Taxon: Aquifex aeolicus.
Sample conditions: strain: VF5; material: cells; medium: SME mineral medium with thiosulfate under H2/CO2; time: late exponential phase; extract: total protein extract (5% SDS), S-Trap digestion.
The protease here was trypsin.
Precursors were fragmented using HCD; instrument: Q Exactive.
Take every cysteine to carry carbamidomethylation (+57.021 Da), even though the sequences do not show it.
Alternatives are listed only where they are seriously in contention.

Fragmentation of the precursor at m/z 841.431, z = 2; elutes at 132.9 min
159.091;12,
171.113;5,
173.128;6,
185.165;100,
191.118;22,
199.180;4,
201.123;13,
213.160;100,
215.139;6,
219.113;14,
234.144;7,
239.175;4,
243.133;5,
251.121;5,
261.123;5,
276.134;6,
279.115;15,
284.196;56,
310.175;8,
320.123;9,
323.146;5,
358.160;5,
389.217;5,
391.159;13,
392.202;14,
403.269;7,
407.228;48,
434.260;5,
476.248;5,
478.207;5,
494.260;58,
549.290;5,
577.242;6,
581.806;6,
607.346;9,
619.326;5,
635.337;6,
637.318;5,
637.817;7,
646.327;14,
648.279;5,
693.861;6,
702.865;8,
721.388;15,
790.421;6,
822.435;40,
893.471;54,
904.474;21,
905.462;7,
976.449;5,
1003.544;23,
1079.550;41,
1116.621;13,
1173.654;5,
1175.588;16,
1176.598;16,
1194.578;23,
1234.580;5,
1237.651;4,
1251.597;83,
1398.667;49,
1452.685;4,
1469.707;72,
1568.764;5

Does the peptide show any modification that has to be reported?
Modifications to report: none.

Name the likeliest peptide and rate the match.
IVAFGDWATNISPYK
Chance of being right: 99%

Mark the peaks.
{"W immonium": 159.091, "int. VA": 171.113, "int. IS-CO": 173.128, "a2": 185.165, "int. AF-CO": 191.118, "int. IS": 201.123, "b2": 213.160, "int. AF": 219.113, "int. PY": 261.123, "int. AFG": 276.134, "b3": 284.196, "y2": 310.175, "int. FGD": 320.123, "y3-H2O": 389.217, "int. AFGD": 391.159, "y3": 407.228, "y4-H2O": 476.248, "y4": 494.260, "y5": 607.346, "y6": 721.388, "y7": 822.435, "y8": 893.471, "y9": 1079.550, "y10": 1194.578, "y11-NH3": 1234.580, "y11": 1251.597, "y12": 1398.667, "y13-NH3": 1452.685, "y13": 1469.707, "y14": 1568.764}
Likely interfering peptide: QGHIKPTWVDELIVNQIDTVSK (3+, m/z 840.79): y2 234.144, b3 323.146, y4 434.260, y5 549.290, y8 904.474, y9 1003.544, y10 1116.621